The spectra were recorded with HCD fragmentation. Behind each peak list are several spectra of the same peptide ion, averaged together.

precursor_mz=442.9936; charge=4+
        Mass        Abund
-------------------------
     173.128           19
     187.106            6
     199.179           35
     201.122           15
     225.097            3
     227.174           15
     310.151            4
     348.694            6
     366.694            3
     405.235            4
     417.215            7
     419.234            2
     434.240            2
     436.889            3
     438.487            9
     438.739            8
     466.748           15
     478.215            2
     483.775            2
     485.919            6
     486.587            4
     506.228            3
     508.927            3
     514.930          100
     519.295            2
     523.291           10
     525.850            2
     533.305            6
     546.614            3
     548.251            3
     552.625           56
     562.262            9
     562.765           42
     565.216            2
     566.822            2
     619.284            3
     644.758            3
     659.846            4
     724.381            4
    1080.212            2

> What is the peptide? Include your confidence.
#1 LLSHC(cam)LLVTLASHHPA 99%

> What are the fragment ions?
187.106 [y2]; 548.251 [y5]; 310.151 [y6²⁺]; 366.694 [y7²⁺]; 417.215 [y8²⁺]; 466.748 [y9²⁺]; 523.291 [y10²⁺]; 659.846 [y12²⁺]; 485.919 [y13³⁺]; 514.930 [y14³⁺]; 552.625 [y15³⁺]; 227.174 [b2]; 724.381 [b6]; 419.234 [b7²⁺]; 519.295 [b9²⁺]; 566.822 [b10-H2O²⁺]; 199.179 [a2]; 438.487 [p-H2O⁴⁺]; 438.739 [p-NH3⁴⁺]; 173.128 [LS-CO internal]; 201.122 [LS internal]; 225.097 [SH internal]

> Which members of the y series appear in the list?
y2, y5, y6, y7, y8, y9, y10, y12, y13, y14 and y15.

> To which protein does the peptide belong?
Hemoglobin subunit alpha (Hba, P01942), residues 101 to 116.

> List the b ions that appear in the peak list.
b2, b6, b7 and b9.